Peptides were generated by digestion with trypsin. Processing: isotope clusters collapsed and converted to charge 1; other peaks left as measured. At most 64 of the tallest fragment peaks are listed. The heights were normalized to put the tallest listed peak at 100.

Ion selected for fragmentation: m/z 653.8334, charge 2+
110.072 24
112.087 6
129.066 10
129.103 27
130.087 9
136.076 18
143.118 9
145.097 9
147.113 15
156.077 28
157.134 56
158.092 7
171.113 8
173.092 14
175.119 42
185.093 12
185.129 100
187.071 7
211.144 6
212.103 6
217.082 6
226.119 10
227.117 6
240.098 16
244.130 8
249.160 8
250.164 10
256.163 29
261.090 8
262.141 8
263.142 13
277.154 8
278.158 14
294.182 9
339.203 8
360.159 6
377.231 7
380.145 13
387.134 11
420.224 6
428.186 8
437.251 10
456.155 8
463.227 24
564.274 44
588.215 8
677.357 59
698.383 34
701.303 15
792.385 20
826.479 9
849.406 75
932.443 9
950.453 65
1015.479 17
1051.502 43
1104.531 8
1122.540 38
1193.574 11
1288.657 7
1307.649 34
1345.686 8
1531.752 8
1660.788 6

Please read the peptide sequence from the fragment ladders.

Taking the precursor at m/z 653.8334 with its charge of 2+, we get a neutral mass of 1305.652 Da.

y ladder, read from the C-terminal end, beginning with water plus a proton (19.018):
y1 175.119: +156.101 = R
y? 463.227: +288.108 = possibly C(+57.02) + K, or C(+57.02) + Q (order not shown)
y? 564.274: +101.047 = T
y? 677.357: +113.083 = L/I
y? 792.385: +115.028 = D
y? 849.406: +57.021 = G
y? 950.453: +101.047 = T
y? 1051.502: +101.049 = T
y? 1122.540: +71.038 = A
y? 1193.574: +71.034 = A
What is left from the last y ion to MH+: 113.09 = L/I

b series read N-terminus first; origin at a proton (1.007):
b2 185.129: +184.122 = possibly A + L/I (order not shown)
b3 256.163: +71.034 = A

These steps get as far as LAATTGDLT[gap 288.108]R, leaving the gaps open. L = Leu or Ile.

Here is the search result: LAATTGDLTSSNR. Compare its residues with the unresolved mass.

The gap of 288.108 is SSN, calculated 288.107.
Whole peptide: calculated 1305.652 Da, measured 1305.652.

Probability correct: 0.99
Fragment assignments: 112.087 imm R-NH3 | 145.097 internal AT-CO | 157.134 a2 | 158.092 y1-NH3 | 173.092 internal AT | 175.119 y1 | 185.129 b2 | 226.119 internal AAT-H2O | 244.130 internal AAT | 256.163 b3 | 339.203 b4-H2O | 463.227 y4 | 564.274 y5 | 677.357 y6 | 792.385 y7 | 849.406 y8 | 932.443 y9-H2O | 950.453 y9 | 1051.502 y10 | 1104.531 y11-H2O | 1122.540 y11 | 1193.574 y12